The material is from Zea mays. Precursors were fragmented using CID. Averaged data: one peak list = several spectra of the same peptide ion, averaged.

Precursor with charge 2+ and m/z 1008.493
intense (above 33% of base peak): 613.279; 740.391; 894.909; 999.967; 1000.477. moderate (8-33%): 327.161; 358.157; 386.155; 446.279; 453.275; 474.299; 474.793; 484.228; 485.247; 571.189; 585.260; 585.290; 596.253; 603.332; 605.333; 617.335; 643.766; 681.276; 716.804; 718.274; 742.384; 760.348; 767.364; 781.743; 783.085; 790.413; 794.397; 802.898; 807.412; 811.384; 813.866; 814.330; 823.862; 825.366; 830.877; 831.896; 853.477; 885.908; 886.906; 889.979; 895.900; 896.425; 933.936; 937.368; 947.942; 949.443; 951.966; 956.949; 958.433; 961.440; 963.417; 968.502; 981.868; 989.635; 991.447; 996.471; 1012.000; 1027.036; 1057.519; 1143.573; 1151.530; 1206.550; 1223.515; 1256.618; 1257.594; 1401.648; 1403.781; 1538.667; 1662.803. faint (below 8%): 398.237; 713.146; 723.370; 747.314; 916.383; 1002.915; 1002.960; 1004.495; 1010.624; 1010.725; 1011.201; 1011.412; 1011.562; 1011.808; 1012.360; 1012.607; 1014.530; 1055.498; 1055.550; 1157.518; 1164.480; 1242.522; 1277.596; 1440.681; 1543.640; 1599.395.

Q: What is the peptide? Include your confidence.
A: NIQGAEFNSSDLHEVSLR (0.99)

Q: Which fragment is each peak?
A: int. QGAE = 386.155, y4 = 474.299, b5 = 484.228, a6 = 585.290, b6-NH3 = 596.253, y5 = 603.332, b6 = 613.279, y6-NH3 = 723.370, y6 = 740.391, b7 = 760.348, y15++ = 830.877, y7 = 853.477, y16-H2O++ = 885.908, y16++ = 894.909, b9 = 961.440, y8 = 968.502, p-NH3++ = 999.967, p-NH3++ 13C = 1000.477, y9 = 1055.550, y11 = 1256.618

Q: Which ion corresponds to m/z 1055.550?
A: It is y9 at m/z 1055.550: the last 9 residues (SDLHEVSLR), charge 1+.

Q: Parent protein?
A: Alpha-copaene synthase (TPS8, Q29VN3), residues 75 to 92.

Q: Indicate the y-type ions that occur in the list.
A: y4, y5, y6, y7, y8, y9, y11, y15 and y16.

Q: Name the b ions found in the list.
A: b5, b6, b7 and b9.